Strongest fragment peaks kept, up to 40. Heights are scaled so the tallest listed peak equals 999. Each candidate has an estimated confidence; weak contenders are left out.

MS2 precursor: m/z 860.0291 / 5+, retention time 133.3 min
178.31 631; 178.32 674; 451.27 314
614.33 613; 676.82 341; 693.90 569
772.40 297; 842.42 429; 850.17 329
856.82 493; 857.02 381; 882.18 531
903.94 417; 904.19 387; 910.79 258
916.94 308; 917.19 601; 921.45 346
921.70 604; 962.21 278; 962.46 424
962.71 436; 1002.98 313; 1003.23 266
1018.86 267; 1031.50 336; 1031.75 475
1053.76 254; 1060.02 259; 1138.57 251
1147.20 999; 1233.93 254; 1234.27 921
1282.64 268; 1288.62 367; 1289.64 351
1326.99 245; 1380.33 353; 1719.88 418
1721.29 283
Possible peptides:
1. AMTSDPENRVPHLAFQPDSLSAHPILPIEAC[+57.0215]ESAYYLR (prob. 60%)
Precursor neutral mass: 4295.109 Da
Fragment assignments:
- y3, 451.27
- y4, 614.33
- c12++, 676.82
- y6, 772.40
- c15++, 842.42
- c34+++, 1233.93
- c34+++ isotope, 1234.27
- c37+++, 1380.33

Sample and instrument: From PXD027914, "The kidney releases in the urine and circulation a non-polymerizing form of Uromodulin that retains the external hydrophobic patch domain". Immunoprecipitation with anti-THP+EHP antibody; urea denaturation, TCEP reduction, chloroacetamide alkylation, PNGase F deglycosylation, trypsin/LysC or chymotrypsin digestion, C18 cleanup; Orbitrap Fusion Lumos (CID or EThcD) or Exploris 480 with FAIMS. Sample conditions: organism: Homo sapiens; method: Orbitrap Fusion Lumos, trypsin digest, EThcD. The digesting enzyme was trypsin. Fragmentation by EThcD.